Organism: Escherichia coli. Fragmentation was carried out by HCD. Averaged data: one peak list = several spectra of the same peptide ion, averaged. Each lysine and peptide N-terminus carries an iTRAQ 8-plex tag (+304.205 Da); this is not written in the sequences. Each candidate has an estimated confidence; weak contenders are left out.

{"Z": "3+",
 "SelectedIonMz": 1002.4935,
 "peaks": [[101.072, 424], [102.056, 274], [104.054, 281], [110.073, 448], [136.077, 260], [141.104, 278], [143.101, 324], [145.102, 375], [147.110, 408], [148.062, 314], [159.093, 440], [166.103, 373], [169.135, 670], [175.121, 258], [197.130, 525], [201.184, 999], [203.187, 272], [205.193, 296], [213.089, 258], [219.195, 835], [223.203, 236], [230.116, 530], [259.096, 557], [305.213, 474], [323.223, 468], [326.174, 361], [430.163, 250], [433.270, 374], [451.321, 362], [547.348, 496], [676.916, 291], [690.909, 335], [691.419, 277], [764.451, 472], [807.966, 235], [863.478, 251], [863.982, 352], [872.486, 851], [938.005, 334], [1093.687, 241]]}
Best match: QKLDTWFSEMQPVEETQDGE
Estimated confidence: 0.90
Not ruled out: none in contention
Mods: only the fixed ones
Chemical formula: C117[13C]14H201N31[15N]2O45S
Calculated mass: 3004.4585 Da
Share of listed intensity explained: 44%
Taxon: Escherichia coli
Order not fixed by the main ion series: K2-D4, T5-W6, Q11-G19
Fragment matches: 101.072 is imm Q, 102.056 is imm E, 104.054 is imm M, 148.062 is y1, 159.093 is imm W, 305.213 is tag ion, 326.174 is internal-PVE, 430.163 is y4-H2O, 433.270 is b1, 547.348 is b4++, 690.909 is b6++, 691.419 is b6++ iso1, 764.451 is b7++, 807.966 is b8++, 863.478 is b9-H2O++, 863.982 is b9-NH3++, 872.486 is b9++, 938.005 is b10++, 1093.687 is b4